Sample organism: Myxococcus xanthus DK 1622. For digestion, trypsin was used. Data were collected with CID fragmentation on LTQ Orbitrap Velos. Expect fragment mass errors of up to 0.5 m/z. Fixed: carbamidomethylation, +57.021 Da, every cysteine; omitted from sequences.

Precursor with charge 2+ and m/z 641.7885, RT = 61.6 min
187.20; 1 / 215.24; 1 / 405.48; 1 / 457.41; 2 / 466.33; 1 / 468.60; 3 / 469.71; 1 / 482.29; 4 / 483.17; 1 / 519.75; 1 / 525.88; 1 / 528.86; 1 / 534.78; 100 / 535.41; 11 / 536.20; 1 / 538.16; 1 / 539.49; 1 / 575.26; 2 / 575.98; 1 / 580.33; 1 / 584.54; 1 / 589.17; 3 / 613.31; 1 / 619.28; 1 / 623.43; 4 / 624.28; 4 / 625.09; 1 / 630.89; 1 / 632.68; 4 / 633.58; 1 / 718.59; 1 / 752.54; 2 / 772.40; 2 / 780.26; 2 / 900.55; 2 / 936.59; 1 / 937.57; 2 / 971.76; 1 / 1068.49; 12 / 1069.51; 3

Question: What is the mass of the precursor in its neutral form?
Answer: (m/z − 1.00728) × 2 = 1281.562 Da.

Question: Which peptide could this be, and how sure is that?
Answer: DVPAQEWDHVS
Probability: 0.99

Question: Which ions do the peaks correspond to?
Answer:
457.41,y4
534.78,y9++
623.43,b6-NH3
1068.49,y9
1069.51,y9 iso1

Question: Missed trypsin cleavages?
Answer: No, none.

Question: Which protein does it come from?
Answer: Lipoprotein (MXAN_7333, Q1CVX7), residues 105 to 115.

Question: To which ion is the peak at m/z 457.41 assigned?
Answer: The signal at m/z 457.41 corresponds to y4, namely the last 4 residues (DHVS), charge 1+.

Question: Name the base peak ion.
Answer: The ion y9++ accounts for m/z 534.78: the last 9 residues (PAQEWDHVS), charge 2+.